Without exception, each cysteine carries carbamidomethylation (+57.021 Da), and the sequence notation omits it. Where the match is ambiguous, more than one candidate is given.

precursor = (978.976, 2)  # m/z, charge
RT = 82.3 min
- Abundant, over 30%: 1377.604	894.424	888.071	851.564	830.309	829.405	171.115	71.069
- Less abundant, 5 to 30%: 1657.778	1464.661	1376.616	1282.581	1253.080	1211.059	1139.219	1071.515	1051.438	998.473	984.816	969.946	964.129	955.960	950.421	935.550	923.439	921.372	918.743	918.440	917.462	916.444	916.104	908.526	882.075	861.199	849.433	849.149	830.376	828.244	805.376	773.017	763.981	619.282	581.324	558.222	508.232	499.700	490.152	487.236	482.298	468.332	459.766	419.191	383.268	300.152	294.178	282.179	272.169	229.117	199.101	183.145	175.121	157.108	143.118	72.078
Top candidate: AVEPLADVLEDDDVDSVR
Posterior probability: 0.90
Mods: none
Calculated mass: 1955.9324 Da
Intensity explained: 25%
Cleavages seen: 6 of 17
Protein's organism: Haloferax mediterranei
Measured neutral mass: 1955.937 Da
Order not shown by the fragments: A1-V2, P4-A6, D7-L9, E10-D11, D12-V17
Peak labels: Imm-V at 72.078, a2 at 143.118, y1-H2O at 157.108, b2 at 171.115, y1 at 175.121, b3 at 300.152, b6 at 581.324, y7 at 805.376, y15 2+ at 829.405, b9 at 908.526, y12 at 1376.616, y15 at 1657.778

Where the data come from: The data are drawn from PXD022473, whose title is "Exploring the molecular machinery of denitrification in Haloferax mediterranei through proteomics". The sample is from Haloferax mediterranei ATCC 33500. Cleaved with trypsin. Precursor fragmentation: CID.